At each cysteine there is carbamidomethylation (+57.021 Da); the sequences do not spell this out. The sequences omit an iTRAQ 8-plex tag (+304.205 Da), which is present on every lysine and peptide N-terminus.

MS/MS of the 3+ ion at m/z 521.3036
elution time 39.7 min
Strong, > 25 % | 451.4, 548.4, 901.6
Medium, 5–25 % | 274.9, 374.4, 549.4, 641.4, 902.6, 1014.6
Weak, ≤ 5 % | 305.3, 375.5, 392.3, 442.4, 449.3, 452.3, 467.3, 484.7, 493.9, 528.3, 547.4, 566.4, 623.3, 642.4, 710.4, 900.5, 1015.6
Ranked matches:
1) SPPEDAIPK, highly likely, 95%
Elemental formula: C56[13C]14H116N16[15N]2O21 | Precursor error: -5.3 ppm | Intensity explained: 82% | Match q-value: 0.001 | Measured neutral mass: 1560.889 Da
Labelled peaks: 548.4 = y2 | 451.4 = y1 | 901.6 = b6 | 274.9 = y2 2+ | 549.4 = y2 M+1 | 902.6 = b6 M+1 | 1014.6 = b7 | 1015.6 = b7 M+1 | 547.4 = b8-H2O 2+ | 392.3 = b1 | 452.3 = y1 M+1

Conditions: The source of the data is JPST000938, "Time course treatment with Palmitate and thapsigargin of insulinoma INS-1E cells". The specimen is from Rattus rattus. Sample details: material: INS-1E insulinoma cells; strain: INS-1E. Protease for the digest: trypsin. How were the spectra acquired? On LTQ Orbitrap Velos, using CID. Low-resolution MS/MS; allow 0.5 m/z on fragment masses.